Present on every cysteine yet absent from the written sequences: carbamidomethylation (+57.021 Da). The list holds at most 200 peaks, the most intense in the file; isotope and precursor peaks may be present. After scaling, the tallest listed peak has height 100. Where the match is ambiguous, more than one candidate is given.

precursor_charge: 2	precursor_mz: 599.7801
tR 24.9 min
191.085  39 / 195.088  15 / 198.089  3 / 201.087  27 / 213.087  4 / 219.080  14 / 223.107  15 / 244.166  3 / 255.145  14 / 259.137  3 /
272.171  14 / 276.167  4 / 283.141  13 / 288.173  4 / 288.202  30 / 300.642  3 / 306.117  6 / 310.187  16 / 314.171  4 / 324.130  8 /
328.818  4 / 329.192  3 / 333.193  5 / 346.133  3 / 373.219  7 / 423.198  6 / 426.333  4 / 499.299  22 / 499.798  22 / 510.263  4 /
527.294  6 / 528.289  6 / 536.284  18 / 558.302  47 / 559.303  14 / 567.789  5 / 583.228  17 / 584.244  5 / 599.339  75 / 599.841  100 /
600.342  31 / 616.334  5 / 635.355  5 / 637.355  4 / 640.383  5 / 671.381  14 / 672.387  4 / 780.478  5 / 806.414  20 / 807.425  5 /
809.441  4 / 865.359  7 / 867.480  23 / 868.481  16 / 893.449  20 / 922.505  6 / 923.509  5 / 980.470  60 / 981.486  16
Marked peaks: [(272.171, "y2"), (373.219, "y3"), (536.284, "y4"), (635.355, "y5"), (806.414, "y7"), (893.449, "y8"), (980.470, "y9"), (219.080, "b2"), (255.145, "y2-NH3"), (191.085, "a2"), (346.133, "int(SSGN)")]
Matches:
#1 SMSSGNVYTPR: 99%
Modifications: none | Chemical formula: C49H79N15O18S | Theoretical neutral mass: 1197.5448 Da | Cleavages seen: 7 of 10 | Protein's organism: Leishmania mexicana | Order taken from the database: S1-M2, G5-N6, P10-R11
Likely co-fragmented peptide: AELGRLPANTR (2+), giving b2 201.087, y2 276.167, b3 314.171, b5 527.294, y5 558.302, y6 671.381, b9 922.505

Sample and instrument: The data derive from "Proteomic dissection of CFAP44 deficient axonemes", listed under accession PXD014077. Material from Leishmania mexicana MHOM/GT/2001/U1103 was analysed. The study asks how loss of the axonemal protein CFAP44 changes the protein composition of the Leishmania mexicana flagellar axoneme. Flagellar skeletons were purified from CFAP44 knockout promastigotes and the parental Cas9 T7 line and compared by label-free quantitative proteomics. Experimental condition: strain: MHOM/GT/2001/U1103 Cas9 T7; material: flagellar skeletons (axonemes) of promastigotes; genotype: parental (Cas9 T7); extract: detergent- and salt-insoluble flagellar skeleton fraction. The enzyme used for digestion was trypsin. Fragment spectra were generated by HCD and measured on Q Exactive.